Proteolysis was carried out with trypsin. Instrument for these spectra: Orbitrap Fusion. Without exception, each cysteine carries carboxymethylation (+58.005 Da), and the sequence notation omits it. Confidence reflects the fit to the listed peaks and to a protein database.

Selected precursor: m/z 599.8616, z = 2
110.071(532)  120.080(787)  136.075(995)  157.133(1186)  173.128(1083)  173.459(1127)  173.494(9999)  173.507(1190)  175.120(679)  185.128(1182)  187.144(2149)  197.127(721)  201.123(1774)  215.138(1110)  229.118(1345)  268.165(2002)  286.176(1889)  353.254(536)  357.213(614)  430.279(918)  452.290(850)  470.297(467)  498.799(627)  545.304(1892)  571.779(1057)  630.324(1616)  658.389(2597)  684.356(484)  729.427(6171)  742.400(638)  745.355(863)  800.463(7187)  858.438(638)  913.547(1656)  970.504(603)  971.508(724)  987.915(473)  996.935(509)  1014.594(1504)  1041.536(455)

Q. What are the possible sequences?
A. LATLAALDALAR
Confidence: 0.99

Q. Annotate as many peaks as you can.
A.
800.463 → y8
729.427 → y7
658.389 → y6
187.144 → int(TL-CO)
268.165 → b3-H2O
545.304 → y5
286.176 → b3
201.123 → int(LD-CO)
913.547 → y9
1014.594 → y10
229.118 → int(LD)
157.133 → a2
185.128 → b2
215.138 → int(TL)
430.279 → y4
452.290 → b5-H2O
197.127 → int(TL-H2O)
175.120 → y1
498.799 → y10-H2O++
357.213 → int(ATLA)
470.297 → b5

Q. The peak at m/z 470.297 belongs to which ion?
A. The identity of the m/z 470.297 peak is b5: the first 5 residues (LATLA), charge 1+.

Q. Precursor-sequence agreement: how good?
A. The error is +0.4 ppm, given a calculated m/z of 599.8613.

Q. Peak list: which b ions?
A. b2, b3 and b5.

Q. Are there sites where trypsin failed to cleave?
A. Missed sites: 0.